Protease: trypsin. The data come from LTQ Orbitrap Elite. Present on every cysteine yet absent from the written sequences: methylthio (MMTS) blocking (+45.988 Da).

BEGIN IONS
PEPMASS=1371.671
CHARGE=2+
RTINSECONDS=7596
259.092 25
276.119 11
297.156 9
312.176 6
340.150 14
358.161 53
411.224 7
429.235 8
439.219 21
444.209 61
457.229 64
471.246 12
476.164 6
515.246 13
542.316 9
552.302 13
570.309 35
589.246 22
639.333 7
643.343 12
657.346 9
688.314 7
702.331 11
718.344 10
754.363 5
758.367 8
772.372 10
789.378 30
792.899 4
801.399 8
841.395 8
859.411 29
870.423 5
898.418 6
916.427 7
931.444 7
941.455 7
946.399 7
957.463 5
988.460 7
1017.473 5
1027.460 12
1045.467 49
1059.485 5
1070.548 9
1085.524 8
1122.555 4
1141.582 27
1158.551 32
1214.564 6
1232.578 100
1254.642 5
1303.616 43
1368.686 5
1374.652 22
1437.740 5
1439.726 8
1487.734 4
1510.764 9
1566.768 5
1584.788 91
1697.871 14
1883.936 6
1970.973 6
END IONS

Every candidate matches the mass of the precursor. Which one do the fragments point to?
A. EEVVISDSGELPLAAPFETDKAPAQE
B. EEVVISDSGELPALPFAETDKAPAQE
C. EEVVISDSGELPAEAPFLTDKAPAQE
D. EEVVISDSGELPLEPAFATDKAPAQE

Candidate A, EEVVISDSGELPLAAPFETDKAPAQE. Match counts for b and y ions: 28 for A, 25 for B, 21 for C and 23 for D.

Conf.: 99%
Matched peaks: 259.09 -> b2 | 276.12 -> y2 | 297.16 -> internal PAQ | 340.15 -> b3-H2O | 358.16 -> b3 | 429.24 -> a4 | 439.22 -> b4-H2O | 444.21 -> y4 | 457.23 -> b4 | 515.25 -> y5 | 542.32 -> a5 | 552.30 -> b5-H2O | 570.31 -> b5 | 639.33 -> b6-H2O | 643.34 -> y6 | 657.35 -> b6 | 718.34 -> internal PFETDK | 754.36 -> b7-H2O | 758.37 -> y7 | 772.37 -> b7 | 792.90 -> y15++ | 841.40 -> b8-H2O | 859.41 -> b8 | 898.42 -> b9-H2O | 916.43 -> b9 | 988.46 -> y9 | 1017.47 -> a10 | 1027.46 -> b10-H2O | 1045.47 -> b10 | 1158.55 -> b11 | 1214.56 -> y11-H2O | 1232.58 -> y11 | 1303.62 -> y12 | 1368.69 -> b13 | 1374.65 -> y13 | 1439.73 -> b14 | 1487.73 -> y14 | 1510.76 -> b15 | 1566.77 -> y15-H2O | 1584.79 -> y15 | 1697.87 -> y16 | 1883.94 -> b18 | 1970.97 -> y19